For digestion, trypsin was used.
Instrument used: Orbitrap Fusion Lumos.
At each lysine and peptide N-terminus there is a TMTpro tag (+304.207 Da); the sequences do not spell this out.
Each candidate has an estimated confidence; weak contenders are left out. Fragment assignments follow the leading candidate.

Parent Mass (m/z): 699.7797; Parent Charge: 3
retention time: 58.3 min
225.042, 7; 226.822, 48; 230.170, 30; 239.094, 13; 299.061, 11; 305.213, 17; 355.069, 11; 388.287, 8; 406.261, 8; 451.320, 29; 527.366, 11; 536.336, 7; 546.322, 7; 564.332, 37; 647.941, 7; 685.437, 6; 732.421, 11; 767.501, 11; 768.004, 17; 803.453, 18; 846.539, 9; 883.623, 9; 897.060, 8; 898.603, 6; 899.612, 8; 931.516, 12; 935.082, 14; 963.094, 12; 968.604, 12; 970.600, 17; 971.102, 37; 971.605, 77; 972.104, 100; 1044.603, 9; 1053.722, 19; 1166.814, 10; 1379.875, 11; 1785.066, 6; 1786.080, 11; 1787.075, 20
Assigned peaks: 451.320 [y1] | 883.623 [y2] | 1053.722 [y4] | 527.366 [y4^2] | 1166.814 [y5] | 647.941 [y6^2] | 767.501 [y9^2] | 846.539 [y11^2] | 406.261 [b1] | 564.332 [b3] | 732.421 [b5] | 803.453 [b6] | 931.516 [b7] | 1044.603 [b8] | 546.322 [b3-H2O] | 536.336 [a3] | 305.213 [tag ion] | 768.004 [y9^2 M+1]
Proposed peptides:
#1 TGTPAAQIGLKK	near certain, 99%
Mods: only the fixed ones
Calculated mass: 2096.3139 Da
Error: +1.6 ppm
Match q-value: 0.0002
Measured neutral mass: 2096.317 Da